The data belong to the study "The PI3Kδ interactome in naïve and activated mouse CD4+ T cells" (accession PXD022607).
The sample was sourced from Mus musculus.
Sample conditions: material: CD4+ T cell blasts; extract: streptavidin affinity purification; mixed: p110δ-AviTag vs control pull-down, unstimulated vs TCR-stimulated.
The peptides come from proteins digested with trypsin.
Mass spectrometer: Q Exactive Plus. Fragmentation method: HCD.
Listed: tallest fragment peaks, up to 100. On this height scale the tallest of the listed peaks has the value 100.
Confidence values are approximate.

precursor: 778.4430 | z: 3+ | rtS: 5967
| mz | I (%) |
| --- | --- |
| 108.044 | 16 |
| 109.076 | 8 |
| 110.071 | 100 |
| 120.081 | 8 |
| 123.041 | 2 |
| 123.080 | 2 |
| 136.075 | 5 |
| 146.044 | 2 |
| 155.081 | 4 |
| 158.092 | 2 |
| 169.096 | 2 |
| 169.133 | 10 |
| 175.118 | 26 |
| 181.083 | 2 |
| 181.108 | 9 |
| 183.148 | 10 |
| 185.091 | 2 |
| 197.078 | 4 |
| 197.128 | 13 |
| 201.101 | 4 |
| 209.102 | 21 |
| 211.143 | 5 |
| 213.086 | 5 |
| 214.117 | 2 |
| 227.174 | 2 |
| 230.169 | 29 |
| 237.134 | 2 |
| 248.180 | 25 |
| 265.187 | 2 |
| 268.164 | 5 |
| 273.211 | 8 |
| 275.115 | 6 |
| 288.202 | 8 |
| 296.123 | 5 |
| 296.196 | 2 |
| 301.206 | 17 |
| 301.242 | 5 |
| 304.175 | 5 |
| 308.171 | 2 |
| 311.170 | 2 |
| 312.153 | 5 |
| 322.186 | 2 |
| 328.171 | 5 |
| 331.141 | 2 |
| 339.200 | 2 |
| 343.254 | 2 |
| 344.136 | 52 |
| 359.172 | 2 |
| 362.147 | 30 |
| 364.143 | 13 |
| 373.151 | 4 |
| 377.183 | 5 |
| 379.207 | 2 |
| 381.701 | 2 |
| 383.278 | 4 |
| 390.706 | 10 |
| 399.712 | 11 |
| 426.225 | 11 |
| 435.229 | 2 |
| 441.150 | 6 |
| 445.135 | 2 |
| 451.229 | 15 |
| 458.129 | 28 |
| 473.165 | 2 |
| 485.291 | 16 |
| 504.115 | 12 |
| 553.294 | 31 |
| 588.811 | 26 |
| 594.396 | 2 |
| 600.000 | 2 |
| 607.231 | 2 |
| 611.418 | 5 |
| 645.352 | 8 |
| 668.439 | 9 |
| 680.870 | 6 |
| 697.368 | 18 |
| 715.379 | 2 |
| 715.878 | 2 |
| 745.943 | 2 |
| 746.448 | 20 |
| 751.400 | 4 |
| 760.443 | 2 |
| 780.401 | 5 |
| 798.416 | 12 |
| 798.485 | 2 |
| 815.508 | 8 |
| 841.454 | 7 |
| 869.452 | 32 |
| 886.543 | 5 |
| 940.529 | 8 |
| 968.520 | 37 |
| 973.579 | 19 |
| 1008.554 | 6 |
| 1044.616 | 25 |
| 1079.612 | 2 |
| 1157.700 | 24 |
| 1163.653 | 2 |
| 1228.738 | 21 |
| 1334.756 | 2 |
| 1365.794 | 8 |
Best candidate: [TMT6plex]-APSPDTAVHALASAFGPLLLR
ID confidence: 99%
Modifications: a TMT 6/10/11-plex tag on the N-terminus
Chemical formula: C104[13C]4H174N27[15N]O29
Monoisotopic mass: 2332.3106 Da
Backbone bonds with an ion: 16 of 20
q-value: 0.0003
Order not shown by the fragments: P2-S3, P4-D5, P17-L19
Assignments:
110.071 Imm-H
120.081 Imm-F
155.081 internal GP
158.092 y1-NH3
175.118 y1
181.108 internal HA-CO
183.148 internal PL-CO
185.091 internal PS
209.102 internal HA
211.143 internal PL
213.086 internal PD
227.174 internal LL
230.169 intact tag
237.134 internal VH
268.164 internal GPL
273.211 a1
288.202 y2
301.206 b1
308.171 internal AVH
322.186 internal HAL
377.183 internal ASAF
379.207 internal AVHA
383.278 y3-H2O
485.291 b3
553.294 b9 2+
588.811 b10 2+
594.396 y5-NH3
611.418 y5
645.352 b11 2+
668.439 y6
680.870 b12 2+
697.368 b5
715.379 b13-H2O 2+
715.878 b13-H2O 2+ isotope
780.401 b6-H2O
798.416 b6
798.485 y7-NH3
815.508 y7
841.454 a7
869.452 b7
886.543 y8
940.529 a8
968.520 b8
973.579 y9
1008.554 y20-NH3 2+
1044.616 y10
1157.700 y11
1228.738 y12
1365.794 y13